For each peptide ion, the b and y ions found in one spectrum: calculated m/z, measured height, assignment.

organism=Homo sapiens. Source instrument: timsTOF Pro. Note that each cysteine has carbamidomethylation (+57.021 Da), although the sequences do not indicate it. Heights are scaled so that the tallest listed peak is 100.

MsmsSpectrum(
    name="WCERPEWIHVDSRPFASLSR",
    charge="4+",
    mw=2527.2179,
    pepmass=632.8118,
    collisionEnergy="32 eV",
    Mz=[462.267, 510.783, 533.304, 568.296, 617.831, 632.261, 686.360, 697.327, 754.841, 777.425, 835.942, 858.356, 876.407, 900.463, 933.526, 1044.436, 1157.520],
    h=[55, 100, 81, 62, 58, 68, 93, 85, 76, 49, 86, 54, 38, 7, 62, 29, 40],
    ion=["y4", "y9²⁺", "y5", "y10²⁺", "y11²⁺", "b4", "y12²⁺", "b10²⁺", "b11²⁺", "y7", "y14²⁺", "b6", "b13²⁺", "y15²⁺", "y8", "b7", "b8"]
)

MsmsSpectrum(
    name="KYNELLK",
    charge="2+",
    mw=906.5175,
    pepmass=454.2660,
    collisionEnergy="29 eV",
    Mz=[260.197, 292.166, 373.281, 406.208, 502.324, 535.251, 616.366, 648.335, 761.419, 779.430],
    h=[20, 16, 26, 22, 13, 24, 72, 44, 16, 100],
    ion=["y2", "b2", "y3", "b3", "y4", "b4", "y5", "b5", "b6", "y6"]
)

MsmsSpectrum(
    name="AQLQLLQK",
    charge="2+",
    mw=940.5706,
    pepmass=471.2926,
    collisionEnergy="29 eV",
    Mz=[275.171, 313.187, 388.255, 501.340, 629.398, 742.482],
    h=[25, 51, 32, 36, 33, 100],
    ion=["y2", "b3", "y3", "y4", "y5", "y6"]
)

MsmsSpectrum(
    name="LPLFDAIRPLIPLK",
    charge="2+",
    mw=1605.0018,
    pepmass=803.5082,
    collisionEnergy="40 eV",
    Mz=[324.228, 357.250, 470.334, 586.324, 680.471, 836.572, 949.656, 1136.683, 1249.767],
    h=[67, 79, 64, 62, 71, 38, 100, 58, 48],
    ion=["b3", "y3", "y4", "b5", "y6", "y7", "y8", "b10", "b11"]
)

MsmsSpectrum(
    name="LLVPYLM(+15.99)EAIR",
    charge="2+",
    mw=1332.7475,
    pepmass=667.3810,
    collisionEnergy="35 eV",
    Mz=[227.175, 359.240, 488.283, 635.318, 699.444, 748.402, 911.466, 1008.518, 1107.587],
    h=[81, 76, 100, 67, 94, 65, 73, 98, 62],
    ion=["b2", "y3", "y4", "y5", "b6", "y6", "y7", "y8", "y9"]
)

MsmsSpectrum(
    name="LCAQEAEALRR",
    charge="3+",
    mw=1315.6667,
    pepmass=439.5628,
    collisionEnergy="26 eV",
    Mz=[258.174, 274.122, 422.735, 486.765, 515.341, 522.283, 602.299, 715.421, 972.522],
    h=[87, 37, 46, 53, 54, 100, 67, 52, 21],
    ion=["y4²⁺", "b2", "y7²⁺", "y8²⁺", "y4", "y9²⁺", "y10²⁺", "y6", "y8"]
)

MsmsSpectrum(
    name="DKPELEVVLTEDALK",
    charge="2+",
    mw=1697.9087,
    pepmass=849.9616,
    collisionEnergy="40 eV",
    Mz=[446.261, 575.304, 583.309, 676.351, 712.351, 789.435, 811.420, 888.504, 987.572, 1023.572, 1116.615, 1124.620, 1229.699, 1439.726, 1455.794],
    h=[54, 86, 65, 71, 15, 100, 51, 48, 79, 34, 62, 41, 21, 21, 57],
    ion=["y4", "y5", "b5", "y6", "b6", "y7", "b7", "y8", "y9", "b9", "y10", "b10", "y11", "b13", "y13"]
)

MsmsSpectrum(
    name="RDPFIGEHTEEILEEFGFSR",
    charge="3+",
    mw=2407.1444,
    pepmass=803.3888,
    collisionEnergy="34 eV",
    Mz=[272.135, 476.735, 516.257, 527.259, 549.285, 591.781, 613.309, 629.341, 656.302, 712.844, 742.352, 769.386, 797.381, 815.405, 833.907, 871.394, 898.429, 952.464, 984.479, 1097.563, 1311.596],
    h=[44, 61, 57, 89, 100, 45, 32, 49, 65, 69, 58, 60, 58, 61, 38, 31, 35, 56, 53, 62, 43],
    ion=["b2", "b8²⁺", "b4", "b9²⁺", "y9²⁺", "b10²⁺", "y5", "b5", "b11²⁺", "b12²⁺", "y6", "b13²⁺", "y13²⁺", "b7", "b14²⁺", "y7", "b15²⁺", "b8", "y8", "y9", "b11"]
)

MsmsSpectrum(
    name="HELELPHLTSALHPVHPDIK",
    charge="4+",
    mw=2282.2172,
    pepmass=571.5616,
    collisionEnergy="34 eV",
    Mz=[260.197, 375.224, 380.193, 403.232, 428.719, 472.277, 509.235, 563.822, 607.338, 609.336, 614.820, 622.320, 657.862, 671.362, 708.404, 719.372, 805.457, 856.431, 1341.716],
    h=[6, 45, 67, 63, 58, 50, 69, 61, 45, 42, 48, 50, 90, 37, 40, 100, 41, 51, 16],
    ion=["y2", "y3", "b3", "y7²⁺", "b7²⁺", "y4", "b4", "y10²⁺", "y11²⁺", "y5", "b11²⁺", "b5", "y12²⁺", "b12²⁺", "y6", "b6", "y7", "b7", "b12"]
)

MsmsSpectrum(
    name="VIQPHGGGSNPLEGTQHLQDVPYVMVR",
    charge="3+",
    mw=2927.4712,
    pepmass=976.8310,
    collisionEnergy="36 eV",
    Mz=[575.330, 722.863, 764.412, 863.481, 947.469, 978.508, 1033.506, 1083.040, 1106.566, 1149.071, 1177.582, 1294.637, 1484.768],
    h=[58, 31, 7, 66, 93, 100, 88, 25, 94, 70, 61, 73, 33],
    ion=["b5", "b15²⁺", "y6", "y7", "b10", "y8", "b20²⁺", "b21²⁺", "y9", "y21²⁺", "y22²⁺", "y24²⁺", "y12"]
)

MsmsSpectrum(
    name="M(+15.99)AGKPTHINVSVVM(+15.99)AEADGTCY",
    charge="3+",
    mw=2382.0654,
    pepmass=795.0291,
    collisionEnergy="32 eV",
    Mz=[342.112, 443.159, 483.745, 500.181, 501.249, 533.279, 615.208, 626.329, 686.245, 749.381, 784.900, 849.421, 852.440, 884.940, 886.325, 942.453, 970.964, 1021.488, 1132.429],
    h=[46, 53, 18, 51, 55, 96, 74, 100, 30, 80, 37, 58, 35, 51, 40, 17, 26, 37, 33],
    ion=["y2", "y3", "b9²⁺", "y4", "b5", "b10²⁺", "y5", "b12²⁺", "y6", "b14²⁺", "b15²⁺", "b16²⁺", "b8", "b17²⁺", "y8", "b18²⁺", "b19²⁺", "b20²⁺", "y10"]
)

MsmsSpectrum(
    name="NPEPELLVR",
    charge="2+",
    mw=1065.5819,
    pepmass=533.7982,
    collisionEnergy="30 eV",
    Mz=[212.103, 274.187, 341.146, 387.271, 438.198, 500.355, 629.398, 680.325, 726.451, 793.409, 855.493, 952.546],
    h=[1, 1, 2, 9, 1, 8, 10, 1, 100, 1, 10, 1],
    ion=["b2", "y2", "b3", "y3", "b4", "y4", "y5", "b6", "y6", "b7", "y7", "y8"]
)

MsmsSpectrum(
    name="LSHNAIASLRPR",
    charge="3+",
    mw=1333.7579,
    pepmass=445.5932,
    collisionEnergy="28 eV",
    Mz=[442.277, 499.299, 567.828, 699.426, 812.510, 883.547, 997.590],
    h=[57, 100, 45, 50, 36, 20, 16],
    ion=["y8²⁺", "y9²⁺", "y10²⁺", "y6", "y7", "y8", "y9"]
)

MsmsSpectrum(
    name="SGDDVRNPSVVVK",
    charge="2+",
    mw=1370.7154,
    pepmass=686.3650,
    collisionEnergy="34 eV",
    Mz=[744.327, 898.547, 928.412, 1027.480, 1126.549, 1225.617],
    h=[91, 100, 88, 69, 73, 82],
    ion=["b7", "y8", "b9", "b10", "b11", "b12"]
)